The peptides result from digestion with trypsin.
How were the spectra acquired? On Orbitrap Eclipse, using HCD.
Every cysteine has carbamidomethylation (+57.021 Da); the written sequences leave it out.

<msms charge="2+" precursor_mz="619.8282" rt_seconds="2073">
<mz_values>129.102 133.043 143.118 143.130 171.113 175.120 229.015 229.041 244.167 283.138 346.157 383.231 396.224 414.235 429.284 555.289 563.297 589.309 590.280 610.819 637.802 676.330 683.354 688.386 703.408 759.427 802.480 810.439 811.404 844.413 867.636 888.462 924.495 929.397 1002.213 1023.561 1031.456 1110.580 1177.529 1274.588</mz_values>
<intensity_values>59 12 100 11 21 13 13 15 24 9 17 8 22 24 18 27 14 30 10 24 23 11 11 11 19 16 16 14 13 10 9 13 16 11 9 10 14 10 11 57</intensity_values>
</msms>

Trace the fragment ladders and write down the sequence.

Precursor record: m/z 619.8282 | charge 2+ | neutral mass 1237.642 Da.

Reading the y ions from the C-terminus, with water plus a proton (19.018) as the start:
y1 175.120: +156.102 = R
y ion 555.289: +380.169 = a stretch that the mass alone does not identify
y ion 683.354: +128.065 = Q
y ion 811.404: +128.050 = Q
y ion 924.495: +113.091 = L/I
y ion 1023.561: +99.066 = V
y ion 1110.580: +87.019 = S
Delta mass, final y ion to intact peptide (MH+): 128.07 = Q

Sequence with mass gaps: QSVLQQ{380.169}R. Any L could be I.

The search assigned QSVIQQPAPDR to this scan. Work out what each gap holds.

PAPD accounts for the 380.169 gap (calc. 380.170).
Whole peptide: calculated 1237.641 Da, measured 1237.642.

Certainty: high
Marked peaks: 175.120 is y1, 555.289 is y5, 610.819 is precursor-H2O(2+), 683.354 is y6, 811.404 is y7, 924.495 is y8, 1023.561 is y9, 1110.580 is y10
Probable second peptide in the scan: AVGDKLPECEAVCGKPK/3 at m/z 619.98, with 171.113 is b2, 244.167 is y2, 429.284 is y4, 688.386 is y6, 810.439 is b8, 888.462 is y8, 1177.529 is y10, 1274.588 is y11